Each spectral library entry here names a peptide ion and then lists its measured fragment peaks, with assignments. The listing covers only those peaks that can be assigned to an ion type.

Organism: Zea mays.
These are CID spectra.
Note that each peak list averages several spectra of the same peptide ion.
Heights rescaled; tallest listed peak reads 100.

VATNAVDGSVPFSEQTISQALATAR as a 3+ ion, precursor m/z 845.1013
347.1982 13% y3
418.2333 28% y4
440.2063 9% b5-NH3
457.2343 18% b5
531.3168 26% y5
539.2794 8% b6-NH3
556.2991 23% b6
580.3176 8% y11^2
589.2520 23% internal PFSEQ
602.3531 35% y6
671.3265 15% b7
728.3458 9% b8
730.4093 33% y7
797.3664 21% b9-H2O
800.4147 9% y8-NH3
801.4094 11% y15-H2O^2
801.9047 14% y15-NH3^2
810.4124 43% y15^2
815.3765 17% b9
817.4413 100% y8
896.4352 53% b10-H2O
914.4452 42% b10
930.5241 39% y9
1031.5709 28% y10
1159.6259 10% y11
Reliability: 0.99

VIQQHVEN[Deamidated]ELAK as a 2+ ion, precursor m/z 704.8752
218.1442 27% y2
331.2292 47% y3
341.2122 35% b3
525.7528 30% y9-H2O^2
575.2909 95% y5
589.7836 57% y10-H2O^2
590.2810 100% y10-NH3^2
598.7973 66% y10^2
687.3225 18% y6-NH3
696.3563 34% p-NH3^2
803.4040 91% y7
834.4309 47% b7
922.4253 17% y8-H2O
940.4486 36% y8
949.4641 34% b8
1050.5330 30% y9-H2O
1051.4945 19% y9-NH3
1068.5148 41% y9
1078.5109 40% b9
1196.5835 35% y10
Reliability: 0.99

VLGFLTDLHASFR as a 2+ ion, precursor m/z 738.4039
270.1756 16% b3
389.2473 25% a4
409.2137 10% y3
417.2434 20% b4
431.2566 6% internal LGFL
473.7329 9% y8^2
480.2490 28% y4
502.3320 10% a5
530.2761 12% y9^2
530.3219 10% b5
603.8079 17% y10^2
613.3624 6% b6-H2O
617.3055 45% y5
632.3183 64% y11^2
688.8608 45% y12^2
729.3949 11% p-H2O^2
729.8865 10% p-NH3^2
730.3880 47% y6
746.3968 11% b7
845.4157 46% y7
946.4612 100% y8
1059.5470 47% y9
1206.6155 8% y10
1207.6198 8% y10 isotope
1263.6320 34% y11
Reliability: 0.99

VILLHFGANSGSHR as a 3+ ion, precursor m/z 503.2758
364.2264 27% internal LLH
456.2238 26% y4
526.7300 10% y10-NH3^2
535.2405 68% y10^2
543.2522 29% y5
591.7842 31% y11^2
592.2858 36% y11^2 isotope
639.8154 15% y12-NH3^2
640.3122 19% y12-NH3^2 isotope
648.3250 74% y12^2
657.2966 17% y6
704.8639 34% y13^2
728.3376 7% y7
768.3308 14% y8-NH3
785.3530 83% y8
851.4924 10% b8
915.3876 9% y9-NH3
932.4208 100% y9
1069.4813 10% y10
Reliability: 0.99

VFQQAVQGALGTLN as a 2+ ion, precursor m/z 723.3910
246.1404 19% y2
276.1258 6% internal FQ
375.1965 21% b3
386.1977 8% y4-H2O
387.1833 9% y4-NH3
404.2065 20% y4
503.2528 27% b4
517.2883 40% y5
546.2968 23% a5
557.2642 12% b5-NH3
574.2886 100% b5
588.3214 12% y6
627.3364 20% y7-H2O
645.3490 38% y7
656.3301 15% b6-NH3
673.3552 85% b6
714.3783 8% p-H2O^2
755.3941 23% y8-H2O
773.4049 59% y8
784.3875 8% b7-NH3
801.4107 50% b7
841.4020 9% b8-NH3
858.4346 42% b8
872.4618 19% y9
901.4753 11% a9
911.4631 8% b9-H2O
912.4505 17% b9-NH3
925.4992 7% y10-H2O
929.4683 86% b9
1042.5536 32% b10
1099.5750 19% b11
1182.6121 27% b12-H2O
1200.6248 16% b12
Reliability: 0.99